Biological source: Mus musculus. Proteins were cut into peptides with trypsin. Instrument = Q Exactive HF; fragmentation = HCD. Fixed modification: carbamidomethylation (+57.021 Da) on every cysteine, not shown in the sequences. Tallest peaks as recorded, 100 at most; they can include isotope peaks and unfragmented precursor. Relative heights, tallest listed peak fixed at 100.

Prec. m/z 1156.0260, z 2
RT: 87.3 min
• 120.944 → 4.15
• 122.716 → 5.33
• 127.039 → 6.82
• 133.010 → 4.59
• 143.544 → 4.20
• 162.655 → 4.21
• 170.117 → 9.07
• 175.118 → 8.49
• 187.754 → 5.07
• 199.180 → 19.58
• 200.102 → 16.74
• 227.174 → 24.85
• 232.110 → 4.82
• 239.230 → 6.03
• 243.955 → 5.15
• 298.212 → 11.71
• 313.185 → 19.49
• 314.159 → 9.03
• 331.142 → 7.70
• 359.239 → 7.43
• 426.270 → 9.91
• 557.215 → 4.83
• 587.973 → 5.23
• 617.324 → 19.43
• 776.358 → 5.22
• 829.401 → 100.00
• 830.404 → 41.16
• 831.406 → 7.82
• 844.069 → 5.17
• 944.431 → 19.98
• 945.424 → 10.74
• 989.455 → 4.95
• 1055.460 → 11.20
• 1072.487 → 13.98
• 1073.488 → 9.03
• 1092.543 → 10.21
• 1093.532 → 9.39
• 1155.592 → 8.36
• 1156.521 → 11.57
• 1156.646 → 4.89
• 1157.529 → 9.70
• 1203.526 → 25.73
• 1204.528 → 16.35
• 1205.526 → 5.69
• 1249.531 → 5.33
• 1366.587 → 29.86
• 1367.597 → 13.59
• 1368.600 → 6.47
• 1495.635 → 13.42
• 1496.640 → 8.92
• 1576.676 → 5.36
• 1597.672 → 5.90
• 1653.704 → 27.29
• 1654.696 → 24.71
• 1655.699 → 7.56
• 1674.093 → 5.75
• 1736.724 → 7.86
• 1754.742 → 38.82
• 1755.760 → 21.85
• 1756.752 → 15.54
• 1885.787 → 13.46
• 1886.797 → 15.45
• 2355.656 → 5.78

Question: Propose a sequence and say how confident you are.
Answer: ILAQMTGTEYMQDPDEEALR (confidence 0.99)

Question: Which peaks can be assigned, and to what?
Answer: y(7) (829.401), y(7) 13C (830.404), y(15) (1754.742), y(11) (1366.587), y(14) (1653.704), y(10) (1203.526), b(2) (227.174), y(14) 13C (1654.696), y(8) (944.431), a(2) (199.180), internal LAQ (313.185), y(5) (617.324), internal AQ (200.102), y(10) 13C (1204.528), y(16) 13C (1886.797), y(9) (1072.487), y(11) 13C (1367.597), y(16) (1885.787), y(12) (1495.635), b(3) (298.212), y(9)-NH3 (1055.460), b(4) (426.270), y(9) 13C (1073.488), y(12) 13C (1496.640), y(1) (175.118), y(15)-H2O (1736.724), y(7) 13C2 (831.406), internal AQM (331.142), y(14) 13C2 (1655.699), y(3) (359.239), y(11) 13C2 (1368.600), y(10) 13C2 (1205.526)

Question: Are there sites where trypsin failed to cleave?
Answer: No missed cleavages.

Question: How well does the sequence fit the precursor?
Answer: Using the theoretical m/z of 1156.0327, one obtains an error of -5.8 ppm.